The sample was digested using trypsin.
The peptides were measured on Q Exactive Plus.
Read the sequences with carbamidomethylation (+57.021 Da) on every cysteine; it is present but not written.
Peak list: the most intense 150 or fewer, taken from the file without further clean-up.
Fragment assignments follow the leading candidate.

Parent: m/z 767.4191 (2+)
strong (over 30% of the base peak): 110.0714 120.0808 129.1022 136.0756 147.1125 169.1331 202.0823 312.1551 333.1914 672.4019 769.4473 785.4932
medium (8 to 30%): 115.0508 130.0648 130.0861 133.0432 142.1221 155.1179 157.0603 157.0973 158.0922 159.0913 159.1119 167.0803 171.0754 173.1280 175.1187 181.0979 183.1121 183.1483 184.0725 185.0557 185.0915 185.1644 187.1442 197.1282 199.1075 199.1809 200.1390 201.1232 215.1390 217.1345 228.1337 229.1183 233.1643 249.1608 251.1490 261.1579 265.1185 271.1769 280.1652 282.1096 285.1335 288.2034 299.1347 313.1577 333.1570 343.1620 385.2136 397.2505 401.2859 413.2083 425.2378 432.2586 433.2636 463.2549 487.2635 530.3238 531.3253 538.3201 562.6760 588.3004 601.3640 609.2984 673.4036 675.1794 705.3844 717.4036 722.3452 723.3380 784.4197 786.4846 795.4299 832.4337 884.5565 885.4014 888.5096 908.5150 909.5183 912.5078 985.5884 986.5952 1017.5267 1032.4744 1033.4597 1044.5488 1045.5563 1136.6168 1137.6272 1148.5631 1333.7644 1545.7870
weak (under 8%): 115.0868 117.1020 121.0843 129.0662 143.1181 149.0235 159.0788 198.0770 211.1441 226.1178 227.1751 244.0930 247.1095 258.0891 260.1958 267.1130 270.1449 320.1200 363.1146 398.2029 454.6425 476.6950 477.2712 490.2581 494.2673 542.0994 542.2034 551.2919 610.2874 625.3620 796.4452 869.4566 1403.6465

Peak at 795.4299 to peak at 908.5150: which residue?
Measured gap 113.0851 versus residue mass 113.0841: a match to leucine or isoleucine (L/I).

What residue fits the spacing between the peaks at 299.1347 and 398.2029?
It works out to 99.0682, which fits valine (V) (residue mass 99.0684).

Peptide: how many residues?
Number of residues: 13.

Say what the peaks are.
129.1022 y1-H2O, 130.0861 y1-NH3, 136.0756 imm(Y), 147.1125 y1, 159.0913 imm(W), 184.0725 b2-H2O, 185.0557 b2-NH3, 202.0823 b2, 282.1096 b3-NH3, 299.1347 b3, 312.1551 int(PVD), 313.1577 int(PVD) iso1, 333.1914 y2, 398.2029 b4, 425.2378 int(PVDI), 432.2586 y3, 433.2636 y3 iso1, 463.2549 int(TYVV), 477.2712 int(LTYV), 531.3253 y4, 538.3201 int(PVDIL), 609.2984 b6-NH3, 795.4299 y6, 908.5150 y7, 909.5183 y7 iso1, 1136.6168 y9, 1137.6272 y9 iso1

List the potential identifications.
SNPVDILTYVVWK - confident, 99%